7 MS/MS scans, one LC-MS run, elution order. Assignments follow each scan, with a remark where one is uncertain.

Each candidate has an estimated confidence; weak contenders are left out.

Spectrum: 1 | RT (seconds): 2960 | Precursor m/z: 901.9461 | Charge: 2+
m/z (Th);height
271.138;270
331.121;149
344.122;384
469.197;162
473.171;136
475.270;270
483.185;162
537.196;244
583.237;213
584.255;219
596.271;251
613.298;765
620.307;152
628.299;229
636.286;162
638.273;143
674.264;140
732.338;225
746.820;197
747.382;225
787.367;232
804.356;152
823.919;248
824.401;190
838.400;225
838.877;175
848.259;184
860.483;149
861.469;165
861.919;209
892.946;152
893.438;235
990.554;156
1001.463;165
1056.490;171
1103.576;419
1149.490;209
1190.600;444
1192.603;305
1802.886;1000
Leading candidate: GVNNDISN(deam)QLTTAGELR [about even, 40%] / GVNNDISNQ(deam)LTTAGELR [less likely, 30%]
The peaks do not settle the modification site.
Precursor neutral mass: 1801.878 Da
Fragment assignments for the first candidate: y_8 (860.483), y_10 (1103.576), y_11 (1190.600), y_15++ (823.919), b_3 (271.138), b_6 (613.298), b_10 (1056.490), b_5-NH3 (483.185), b_6-NH3 (596.271), parent-H2O++ (892.946), parent-NH3++ (893.438), parent (1802.886), NND internal (344.122)

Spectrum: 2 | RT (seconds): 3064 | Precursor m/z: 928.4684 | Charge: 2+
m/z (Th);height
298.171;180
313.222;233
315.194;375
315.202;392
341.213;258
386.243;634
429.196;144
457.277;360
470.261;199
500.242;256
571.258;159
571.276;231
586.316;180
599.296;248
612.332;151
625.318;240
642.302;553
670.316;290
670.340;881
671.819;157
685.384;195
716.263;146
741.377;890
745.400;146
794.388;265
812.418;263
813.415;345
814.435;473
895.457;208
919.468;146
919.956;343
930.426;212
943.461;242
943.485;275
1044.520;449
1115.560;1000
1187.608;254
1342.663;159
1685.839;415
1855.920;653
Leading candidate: AVVAEEAAATEEVEAAPKA [almost certain, 99%]
Elemental formula: C79H130N20O31 | Calculated monoisotopic mass: 1854.9211 Da | Intensity explained: 70% | Bonds covered: 14 of 18 | Organism: Flavobacterium johnsoniae | Precursor neutral mass: 1854.922 Da
Fragment assignments: y_3 (315.202), y_4 (386.243), y_5 (457.277), y_6 (586.316), y_7 (685.384), y_8 (814.435), y_9 (943.461), y_10 (1044.520), y_11 (1115.560), y_17 (1685.839), b_4 (341.213), b_5 (470.261), b_6 (599.296), b_7 (670.340), b_8 (741.377), b_9 (812.418), y_3-NH3 (298.171), b_9-H2O (794.388), b_10-H2O (895.457), a_4 (313.222), parent-H2O++ (919.468), parent-NH3++ (919.956), parent (1855.920), VAEE internal (429.196)

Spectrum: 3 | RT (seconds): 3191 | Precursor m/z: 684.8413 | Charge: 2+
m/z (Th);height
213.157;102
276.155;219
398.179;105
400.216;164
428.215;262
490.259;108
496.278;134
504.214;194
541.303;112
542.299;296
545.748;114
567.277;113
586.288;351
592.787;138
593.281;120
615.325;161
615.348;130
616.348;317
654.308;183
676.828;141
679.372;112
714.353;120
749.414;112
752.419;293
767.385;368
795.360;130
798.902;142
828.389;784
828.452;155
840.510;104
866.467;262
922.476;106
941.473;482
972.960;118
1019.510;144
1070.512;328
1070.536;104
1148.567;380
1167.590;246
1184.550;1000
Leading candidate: ALNEINQFYQ(deam)K [almost certain, 98%]
Elemental formula: C62H93N15O20 | Calculated monoisotopic mass: 1367.6721 Da | Intensity explained: 44% | Bonds covered: 7 of 10 | Organism: Bos taurus | Precursor neutral mass: 1367.668 Da
Fragment assignments: y_2 (276.155), y_4 (586.288), y_5 (714.353), y_6 (828.389), y_7 (941.473), y_8 (1070.512), y_9 (1184.550), y_9++ (592.787), b_4 (428.215), b_5 (541.303), a_4 (400.216)

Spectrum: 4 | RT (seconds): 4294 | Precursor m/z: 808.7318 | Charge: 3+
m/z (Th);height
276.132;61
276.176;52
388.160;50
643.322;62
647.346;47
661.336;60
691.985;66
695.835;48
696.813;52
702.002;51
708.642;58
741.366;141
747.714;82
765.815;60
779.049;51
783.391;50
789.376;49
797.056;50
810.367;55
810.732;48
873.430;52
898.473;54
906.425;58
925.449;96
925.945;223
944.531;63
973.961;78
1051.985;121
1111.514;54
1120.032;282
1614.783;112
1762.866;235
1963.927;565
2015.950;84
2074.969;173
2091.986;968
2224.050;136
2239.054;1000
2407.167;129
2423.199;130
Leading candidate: AIFQNSGILSGNC(cam)YSPFKEYK isolated at M+1 [highly likely, 90%]
Elemental formula: C110H163N27O33S | Calculated monoisotopic mass: 2422.1627 Da | Intensity explained: 69% | Bonds covered: 8 of 20 | Organism: Flavobacterium johnsoniae | Precursor neutral mass: 2423.174 Da (M+1 peak)
Fragment assignments: y_7 (898.473), y_11++ (696.813), y_15 (1762.866), y_16++ (925.449), y_17 (1963.927), y_18 (2091.986), y_19 (2239.054), y_19++ (1120.032), b_6 (661.336), b_9 (944.531), y_15-NH3++ (873.430), y_17-NH3++ (973.961), y_18-NH3 (2074.969), y_19-NH3++ (1111.514), b_6-H2O (643.322), y_16++ isotope (925.945)

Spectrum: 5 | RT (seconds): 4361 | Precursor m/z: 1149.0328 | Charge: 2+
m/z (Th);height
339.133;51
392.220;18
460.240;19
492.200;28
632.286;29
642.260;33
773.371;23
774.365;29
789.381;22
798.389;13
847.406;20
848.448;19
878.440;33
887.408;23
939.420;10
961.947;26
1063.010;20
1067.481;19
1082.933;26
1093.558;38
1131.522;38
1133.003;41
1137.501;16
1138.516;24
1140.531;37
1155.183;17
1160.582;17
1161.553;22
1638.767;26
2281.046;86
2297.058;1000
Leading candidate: N(deam)GTTIGDLNSYSGGLGYSFGSTK [highly likely, 85%]
Elemental formula: C99H149N25O38 | Calculated monoisotopic mass: 2296.0495 Da | Intensity explained: 65% | Bonds covered: 7 of 22 | Organism: Flavobacterium johnsoniae | Precursor neutral mass: 2296.051 Da
Fragment assignments: y_4 (392.220), y_7 (789.381), y_19++ (961.947), y_21++ (1063.010), b_8 (773.371), b_9 (887.408), b_11 (1137.501), parent-NH3++ (1140.531), parent (2297.058)

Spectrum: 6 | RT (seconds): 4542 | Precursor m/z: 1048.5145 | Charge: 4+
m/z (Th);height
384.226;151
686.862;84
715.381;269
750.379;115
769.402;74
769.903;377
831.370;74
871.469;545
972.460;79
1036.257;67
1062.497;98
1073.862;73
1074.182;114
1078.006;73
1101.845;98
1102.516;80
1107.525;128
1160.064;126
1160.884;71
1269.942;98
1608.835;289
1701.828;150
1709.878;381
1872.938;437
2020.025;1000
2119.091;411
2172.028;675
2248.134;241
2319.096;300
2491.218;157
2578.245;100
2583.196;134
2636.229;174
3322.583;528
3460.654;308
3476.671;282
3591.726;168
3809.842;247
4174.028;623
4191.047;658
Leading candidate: NGLVSMLGVTN(deam)GNLNQSNEEVFYTAGPNTNTTHSPSILAK [about even, 55%] / NGLVSMLGVTNGN(deam)LNQSNEEVFYTAGPNTNTTHSPSILAK [less likely, 10%] / NGLVSMLGVTNGNLN(deam)QSNEEVFYTAGPNTNTTHSPSILAK [less likely, 10%] / NGLVSMLGVTNGNLNQ(deam)SNEEVFYTAGPNTNTTHSPSILAK [less likely, 5%]
The peaks do not settle the modification site.
Precursor neutral mass: 4190.029 Da
Fragment assignments for the first candidate: y_15++ (769.402), y_16 (1608.835), y_17 (1709.878), y_18 (1872.938), y_19 (2020.025), y_20 (2119.091), y_21 (2248.134), y_23 (2491.218), y_24 (2578.245), y_30+++ (1073.862), y_31+++ (1107.525), y_36+++ (1269.942), b_4 (384.226), b_7 (715.381), b_9 (871.469), b_21 (2172.028), b_22 (2319.096), b_24 (2583.196), y_32-NH3++ (1701.828), b_25-H2O (2636.229), parent (4191.047)

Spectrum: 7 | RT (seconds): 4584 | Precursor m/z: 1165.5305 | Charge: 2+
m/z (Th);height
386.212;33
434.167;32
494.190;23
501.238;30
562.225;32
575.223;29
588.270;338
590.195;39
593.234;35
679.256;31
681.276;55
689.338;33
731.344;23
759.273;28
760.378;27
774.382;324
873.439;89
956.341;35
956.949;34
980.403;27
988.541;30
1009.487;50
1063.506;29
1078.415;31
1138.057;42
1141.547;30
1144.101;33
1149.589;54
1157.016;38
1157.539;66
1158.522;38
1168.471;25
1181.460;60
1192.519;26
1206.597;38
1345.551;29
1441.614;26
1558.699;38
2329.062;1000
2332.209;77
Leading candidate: SN(deam)QYWNWNSYLVSVSDNPR [about even, 50%] / SNQ(deam)YWNWNSYLVSVSDNPR [less likely, 35%]
The peaks do not settle the modification site.
Organism: Flavobacterium johnsoniae | Precursor neutral mass: 2329.046 Da
Fragment assignments for the first candidate: y_3 (386.212), y_4 (501.238), y_5 (588.270), y_7 (774.382), y_8 (873.439), y_10 (1149.589), b_4 (494.190), b_7 (980.403), b_9 (1181.460), parent-NH3++ (1157.016), N(deam)QYW internal (593.234)

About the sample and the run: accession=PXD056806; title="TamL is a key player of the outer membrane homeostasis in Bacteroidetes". The biological source of the sample is Flavobacterium johnsoniae. Sample conditions: medium: CYE medium. The sample was digested using trypsin. Spectra from timsTOF Pro.